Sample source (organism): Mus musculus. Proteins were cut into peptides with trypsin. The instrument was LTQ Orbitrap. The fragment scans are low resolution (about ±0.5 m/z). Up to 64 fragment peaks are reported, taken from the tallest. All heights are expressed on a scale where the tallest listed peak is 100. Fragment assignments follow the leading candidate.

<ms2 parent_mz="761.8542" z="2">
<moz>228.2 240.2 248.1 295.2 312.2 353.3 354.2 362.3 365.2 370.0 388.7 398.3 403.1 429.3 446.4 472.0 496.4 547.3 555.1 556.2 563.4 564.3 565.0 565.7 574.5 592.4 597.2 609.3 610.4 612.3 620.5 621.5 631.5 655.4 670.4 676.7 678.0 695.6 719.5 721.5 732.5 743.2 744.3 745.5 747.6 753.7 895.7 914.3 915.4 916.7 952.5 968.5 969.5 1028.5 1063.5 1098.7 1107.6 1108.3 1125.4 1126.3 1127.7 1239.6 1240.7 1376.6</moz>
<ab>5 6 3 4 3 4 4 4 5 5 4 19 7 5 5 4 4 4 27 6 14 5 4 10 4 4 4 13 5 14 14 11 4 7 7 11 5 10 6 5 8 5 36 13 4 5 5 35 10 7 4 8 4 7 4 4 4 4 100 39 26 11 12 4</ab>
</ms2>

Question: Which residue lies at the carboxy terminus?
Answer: Lysine (K).

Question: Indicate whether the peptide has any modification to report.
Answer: Yes - oxidation on M8 and carbamidomethylation on C11.

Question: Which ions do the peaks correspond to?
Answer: 248.1 = y2, 398.3 = b4, 555.1 = y4, 556.2 = y4 13C, 563.4 = y9^2, 592.4 = b6-17, 609.3 = b6, 610.4 = b6 13C, 620.5 = y10^2, 670.4 = y5, 676.7 = y11^2, 914.3 = y7, 915.4 = y7 13C, 968.5 = b9, 969.5 = b9 13C, 1028.5 = y8, 1098.7 = b10-17, 1107.6 = y9-18, 1125.4 = y9, 1126.3 = y9 13C, 1239.6 = y10, 1376.6 = b12

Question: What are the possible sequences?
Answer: AVLNPNPM[Oxidation]DFC[Carbamidomethyl]TK
Estimated probability: 0.99
Other possibilities: none in contention

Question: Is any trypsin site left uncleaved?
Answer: No missed sites.

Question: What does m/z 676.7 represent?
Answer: The ion y11^2 gives the peak at m/z 676.7; it corresponds to the last 11 residues (LNPNPMDFCTK), charge 2+.

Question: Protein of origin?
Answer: Probable helicase senataxin (Setx, A2AKX3), residues 1881 to 1893.